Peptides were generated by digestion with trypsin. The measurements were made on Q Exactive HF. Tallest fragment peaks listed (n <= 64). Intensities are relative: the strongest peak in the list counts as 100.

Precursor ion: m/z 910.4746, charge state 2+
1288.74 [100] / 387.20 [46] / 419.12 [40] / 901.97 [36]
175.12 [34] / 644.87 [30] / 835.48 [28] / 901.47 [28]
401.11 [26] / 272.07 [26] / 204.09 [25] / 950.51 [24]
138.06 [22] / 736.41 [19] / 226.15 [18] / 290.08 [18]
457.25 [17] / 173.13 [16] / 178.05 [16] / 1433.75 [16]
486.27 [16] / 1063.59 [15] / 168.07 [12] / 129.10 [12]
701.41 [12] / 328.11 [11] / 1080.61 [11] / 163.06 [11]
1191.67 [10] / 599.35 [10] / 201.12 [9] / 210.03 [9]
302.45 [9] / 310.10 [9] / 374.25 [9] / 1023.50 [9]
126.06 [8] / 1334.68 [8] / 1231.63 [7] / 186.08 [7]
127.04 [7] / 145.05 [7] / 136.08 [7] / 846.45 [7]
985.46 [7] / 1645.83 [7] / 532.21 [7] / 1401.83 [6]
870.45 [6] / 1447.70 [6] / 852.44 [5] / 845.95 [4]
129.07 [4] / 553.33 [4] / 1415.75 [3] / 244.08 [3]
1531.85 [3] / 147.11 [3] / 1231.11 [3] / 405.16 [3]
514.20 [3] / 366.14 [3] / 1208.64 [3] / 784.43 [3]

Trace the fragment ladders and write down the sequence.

Precursor: m/z 910.4746; charge: 2+; neutral mass: 1818.935 Da.

y ladder from the C-terminus, baseline water + proton = 19.018:
y1 175.12: +156.10 = R
y3 387.20: +212.08 = a gap (could be D + P, in either order)
y4 486.27: +99.07 = V
y5 599.35: +113.08 = L/I
y6 736.41: +137.06 = H
y7 835.48: +99.07 = V
y8 950.51: +115.03 = D
y9 1063.59: +113.08 = L/I
y11 1288.74: +225.15 = a gap (could be K + P, in either order)
y12 1401.83: +113.09 = L/I
MH+ - last y ion: 418.11 = a stretch of undetermined residues

We read the b series from the N-terminus, starting from a proton (1.007):
b2 290.08: +289.07 = a gap (could be C(+57.02) + E, in either order)
b3 419.12: +129.04 = E
b4 532.21: +113.09 = L/I
b 870.45: +338.24 = a stretch of undetermined residues
b 985.46: +115.01 = D
b 1334.68: +349.22 = a stretch of undetermined residues
b 1433.75: +99.07 = V
b 1645.83: +212.08 = a gap (could be D + P, in either order)
Between the last b ion and the whole peptide (MH+ - H2O): 156.10 = R

That gives [289.07 Da]EL[225.15 Da]LDVHLV[212.08 Da]R; these steps do not settle the rest. Each L may be isoleucine.

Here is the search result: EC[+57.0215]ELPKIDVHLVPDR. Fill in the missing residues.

Gap 289.07 -> EC[+57.0215] (289.073)
Gap 225.15 -> PK (225.148)
Gap 212.08 -> PD (212.080)
Calculated mass 1818.930 Da; observed 1818.935 Da.

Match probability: 99%
Marked peaks:
- y1+, 175.12
- int(PK), 226.15
- b2-H2O+, 272.07
- b2+, 290.08
- y3+, 387.20
- b3-H2O+, 401.11
- b3+, 419.12
- y4+, 486.27
- b4-H2O+, 514.20
- b4+, 532.21
- int(PKIDV), 553.33
- y5+, 599.35
- y11++, 644.87
- y12++, 701.41
- y6+, 736.41
- y7+, 835.48
- y14++, 845.95
- y14++ isotope, 846.45
- b7+, 870.45
- prec-H2O++, 901.47
- prec-H2O++ isotope, 901.97
- y8+, 950.51
- b8+, 985.46
- y9+, 1063.59
- y11+, 1288.74
- b11+, 1334.68
- y12+, 1401.83
- b12-H2O+, 1415.75
- b12+, 1433.75
- b14+, 1645.83